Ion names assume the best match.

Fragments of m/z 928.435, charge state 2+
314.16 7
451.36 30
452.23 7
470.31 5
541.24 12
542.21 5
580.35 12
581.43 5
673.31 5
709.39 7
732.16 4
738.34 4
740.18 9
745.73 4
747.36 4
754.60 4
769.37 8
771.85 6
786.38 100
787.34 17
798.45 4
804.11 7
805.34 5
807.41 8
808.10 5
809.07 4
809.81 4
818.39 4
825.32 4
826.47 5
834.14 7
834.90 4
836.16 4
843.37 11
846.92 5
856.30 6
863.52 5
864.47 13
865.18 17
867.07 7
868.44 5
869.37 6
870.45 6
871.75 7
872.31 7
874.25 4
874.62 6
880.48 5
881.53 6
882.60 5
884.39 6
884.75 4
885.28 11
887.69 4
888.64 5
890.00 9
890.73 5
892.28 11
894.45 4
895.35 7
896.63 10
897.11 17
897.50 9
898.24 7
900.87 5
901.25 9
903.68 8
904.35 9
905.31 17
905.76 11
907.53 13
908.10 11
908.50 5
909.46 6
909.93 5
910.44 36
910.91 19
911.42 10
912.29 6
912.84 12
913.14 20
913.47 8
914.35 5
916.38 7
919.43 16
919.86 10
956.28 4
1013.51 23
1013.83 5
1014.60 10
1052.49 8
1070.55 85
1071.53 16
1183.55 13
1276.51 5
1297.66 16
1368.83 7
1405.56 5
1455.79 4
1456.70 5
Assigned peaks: y1 at 451.36 | y2 at 580.35 | y3 at 709.39 | y4 at 869.37 | y6 at 1013.51 | y7 at 1070.55 | y8 at 1183.55 | y9 at 1297.66 | y10 at 1368.83 | y11 at 1455.79 | y12++ at 771.85 | y13++ at 807.41 | b3 at 314.16 | b7 at 673.31 | b8 at 786.38 | b9 at 843.37 | b13 at 1276.51 | b14 at 1405.56 | y5-NH3 at 909.46 | y7-H2O at 1052.49 | b5-H2O at 470.31 | b6-H2O at 541.24 | b8-NH3 at 769.37 | b9-H2O at 825.32 | b9-NH3 at 826.47 | b10-NH3 at 913.47 | p-H2O++ at 919.43 | y1 13C at 452.23 | b6-H2O 13C at 542.21 | y2 13C at 581.43 | b8 13C at 787.34 | b10-NH3 13C at 914.35 | y7 13C at 1071.53
Proposed peptide: [Acetyl]-AEASSANLGSGC[Carbamidomethyl]EEK[TMTpro]
Probability: 0.99
Other contenders: n/a
Explained intensity: 48%; Bond coverage: 12 of 14; Protein's organism: Homo sapiens; Residues whose order the peaks leave open: A1-E2, S10-G11

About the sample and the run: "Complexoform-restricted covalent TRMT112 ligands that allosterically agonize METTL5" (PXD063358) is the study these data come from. Sample from Homo sapiens. The sample: strain: Ramos; material: cells; extract: streptavidin enrichment of probe-labelled proteins (protein-directed ABPP); method: TMT multiplex, MS3, Orbitrap; multiplexed conditions: DMSO or competitors FWG-1A, FWG-1B, FWG-2A, FWG-2B (50 µM, 3 h) followed by alkyne probes FWG-3A, FWG-3B, FWG-4A, FWG-4B (10 µM, 1 h); fraction: 02. Proteins were digested with trypsin. Fragmentation by CID. Fragment m/z values are accurate only to about 0.5.